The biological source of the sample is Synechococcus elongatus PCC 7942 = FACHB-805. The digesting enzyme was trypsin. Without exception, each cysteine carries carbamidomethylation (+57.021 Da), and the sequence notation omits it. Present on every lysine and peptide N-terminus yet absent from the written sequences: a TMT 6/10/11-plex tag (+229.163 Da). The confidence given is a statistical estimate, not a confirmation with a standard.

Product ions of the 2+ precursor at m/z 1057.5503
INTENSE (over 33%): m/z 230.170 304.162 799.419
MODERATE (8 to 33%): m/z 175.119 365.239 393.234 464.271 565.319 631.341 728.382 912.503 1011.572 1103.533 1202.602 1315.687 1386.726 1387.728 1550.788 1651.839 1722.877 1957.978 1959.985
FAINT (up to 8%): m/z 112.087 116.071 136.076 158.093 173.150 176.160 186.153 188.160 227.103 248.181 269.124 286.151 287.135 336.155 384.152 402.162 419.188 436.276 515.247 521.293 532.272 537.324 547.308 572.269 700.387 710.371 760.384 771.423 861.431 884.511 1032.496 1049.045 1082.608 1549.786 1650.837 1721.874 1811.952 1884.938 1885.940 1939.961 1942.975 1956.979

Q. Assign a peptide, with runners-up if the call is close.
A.
1. YATYALVAGNTEVLDER [0.99]

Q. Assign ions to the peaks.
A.
112.087  immonium R-NH3
136.076  immonium Y
158.093  y1-NH3
175.119  y1
230.170  intact tag
286.151  y2-H2O
287.135  y2-NH3
304.162  y2
336.155  int(ATY)
365.239  a1
393.234  b1
402.162  y3-NH3
419.188  y3
436.276  a2
464.271  b2
515.247  y4-NH3
532.272  y4
537.324  a3
547.308  b3-H2O
565.319  b3
631.341  y5
700.387  a4
710.371  b4-H2O
728.382  b4
760.384  y6
771.423  a5
799.419  b5
861.431  y7
884.511  a6
912.503  b6
1011.572  b7
1032.496  y9
1049.045  p-NH3(2+)
1082.608  b8
1103.533  y10
1202.602  y11
1315.687  y12
1386.726  y13
1387.728  y13 iso1
1549.786  y14
1550.788  y14 iso1
1650.837  y15
1721.874  y16

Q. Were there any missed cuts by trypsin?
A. No missed sites.